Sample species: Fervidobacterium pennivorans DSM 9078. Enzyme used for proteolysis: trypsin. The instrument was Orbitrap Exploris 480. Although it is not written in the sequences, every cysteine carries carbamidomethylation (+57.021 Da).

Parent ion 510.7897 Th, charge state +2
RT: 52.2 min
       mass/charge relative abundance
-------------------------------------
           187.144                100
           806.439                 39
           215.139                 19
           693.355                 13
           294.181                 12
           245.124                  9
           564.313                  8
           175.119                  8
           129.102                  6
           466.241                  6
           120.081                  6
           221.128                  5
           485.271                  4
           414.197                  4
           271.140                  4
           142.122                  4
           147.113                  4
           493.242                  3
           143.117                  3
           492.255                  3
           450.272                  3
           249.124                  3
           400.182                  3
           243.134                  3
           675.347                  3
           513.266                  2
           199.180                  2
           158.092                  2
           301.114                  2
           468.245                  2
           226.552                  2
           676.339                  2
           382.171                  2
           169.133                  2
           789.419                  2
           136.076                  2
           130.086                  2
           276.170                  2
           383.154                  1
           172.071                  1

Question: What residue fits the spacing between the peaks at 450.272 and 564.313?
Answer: The difference is 114.041, which corresponds to asparagine (N), residue mass 114.043.

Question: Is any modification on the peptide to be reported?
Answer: Negative.

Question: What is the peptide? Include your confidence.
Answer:
- TIIENGVFK	secure, 99%

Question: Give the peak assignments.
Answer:
120.081,imm(F)
129.102,y1-H2O
130.086,y1-NH3
147.113,y1
172.071,internal NG
187.144,a2
215.139,b2
243.134,internal IE
271.140,internal NGV
276.170,y2-H2O
294.181,y2
301.114,internal ENG
400.182,internal ENGV
414.197,internal IENG
450.272,y4
564.313,y5
675.347,y6-H2O
693.355,y6
789.419,y7-NH3
806.439,y7

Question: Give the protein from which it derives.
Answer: Zn-dependent protease-like protein (Ferpe_1908, H9UEL4), residues 295 to 303.

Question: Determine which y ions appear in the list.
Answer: y1, y2, y4, y5, y6 and y7.

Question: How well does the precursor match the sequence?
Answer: The calculated value is m/z 510.7898, and the resulting error is -0.3 ppm.